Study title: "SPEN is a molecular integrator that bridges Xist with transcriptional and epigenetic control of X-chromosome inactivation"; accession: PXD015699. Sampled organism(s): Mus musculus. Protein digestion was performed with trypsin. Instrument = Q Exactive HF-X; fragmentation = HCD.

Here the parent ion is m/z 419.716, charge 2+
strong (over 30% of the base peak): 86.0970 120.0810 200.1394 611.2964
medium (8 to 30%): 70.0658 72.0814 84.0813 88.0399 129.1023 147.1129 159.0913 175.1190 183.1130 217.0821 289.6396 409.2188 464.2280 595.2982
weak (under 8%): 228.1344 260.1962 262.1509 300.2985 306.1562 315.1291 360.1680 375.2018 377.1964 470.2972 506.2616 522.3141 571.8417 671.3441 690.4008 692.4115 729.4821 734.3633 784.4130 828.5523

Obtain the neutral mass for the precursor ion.
It is 837.417 Da, since (m/z − 1.00728) × 2 gives that value.

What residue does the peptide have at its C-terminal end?
Residue: arginine (R).

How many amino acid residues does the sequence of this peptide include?
A total of 7 residues.

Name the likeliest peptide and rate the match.
NLFSMAR - 90%

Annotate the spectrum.
| m/z | ion |
|---|---|
| 86.0970 | immonium L/I |
| 120.0810 | immonium F |
| 175.1190 | y_1 |
| 200.1394 | a_2 |
| 228.1344 | b_2 |
| 360.1680 | y_3-NH3 |
| 375.2018 | b_3 |
| 377.1964 | y_3 |
| 464.2280 | y_4 |
| 611.2964 | y_5 |

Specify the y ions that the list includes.
y1, y3, y4 and y5.